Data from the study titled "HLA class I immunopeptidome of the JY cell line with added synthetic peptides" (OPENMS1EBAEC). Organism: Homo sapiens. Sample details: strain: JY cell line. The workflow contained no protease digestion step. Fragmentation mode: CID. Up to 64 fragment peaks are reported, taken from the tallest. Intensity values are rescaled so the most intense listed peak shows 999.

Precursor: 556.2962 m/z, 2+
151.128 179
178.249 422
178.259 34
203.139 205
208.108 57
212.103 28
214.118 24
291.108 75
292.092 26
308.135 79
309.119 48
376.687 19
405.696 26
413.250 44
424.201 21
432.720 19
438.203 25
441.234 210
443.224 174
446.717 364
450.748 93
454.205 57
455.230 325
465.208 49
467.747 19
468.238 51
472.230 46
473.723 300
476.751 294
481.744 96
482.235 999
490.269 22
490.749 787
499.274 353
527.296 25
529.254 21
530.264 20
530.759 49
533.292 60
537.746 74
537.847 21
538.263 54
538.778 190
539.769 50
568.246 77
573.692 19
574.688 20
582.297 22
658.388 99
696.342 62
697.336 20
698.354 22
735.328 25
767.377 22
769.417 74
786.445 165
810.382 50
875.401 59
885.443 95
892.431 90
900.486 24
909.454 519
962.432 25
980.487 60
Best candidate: NPNQNKNVAL
Estimated confidence: near certain, 99%
Modifications: none; Theoretical neutral mass: 1110.5782 Da; Error: -0.3 ppm; Intensity explained: 62%; Organism: Homo sapiens; Observed mass: 1110.578 Da; Order not shown by the fragments: none
Fragment annotation:
151.128 179 ?
178.249 422 ?
178.259 34 ?
203.139 205 y2
208.108 57 ?
212.103 28 b2
214.118 24 int. NV
291.108 75 ?
292.092 26 ?
308.135 79 b3-18
309.119 48 b3-17
376.687 19 ?
405.696 26 b7(2+)
413.250 44 int. KNVA
424.201 21 ?
432.720 19 ?
438.203 25 ?
441.234 210 ?
443.224 174 ?
446.717 364 b8-17(2+)
450.748 93 y8(2+)
454.205 57 b4
455.230 325 b8(2+)
465.208 49 ?
467.747 19 ?
468.238 51 ?
472.230 46 ?
473.723 300 ?
476.751 294 ?
481.744 96 b9-18(2+)
482.235 999 b9-17(2+)
490.269 22 ?
490.749 787 b9(2+)
499.274 353 y9(2+)
527.296 25 ?
529.254 21 ?
530.264 20 ?
530.759 49 ?
533.292 60 ?
537.746 74 ?
537.847 21 ?
538.263 54 ?
538.778 190 ?
539.769 50 ?
568.246 77 b5
573.692 19 ?
574.688 20 ?
582.297 22 int. PNQNK
658.388 99 y6
696.342 62 b6
697.336 20 ?
698.354 22 ?
735.328 25 ?
767.377 22 ?
769.417 74 y7-17
786.445 165 y7
810.382 50 b7
875.401 59 ?
885.443 95 ?
892.431 90 b8-17
900.486 24 y8
909.454 519 b8
962.432 25 ?
980.487 60 b9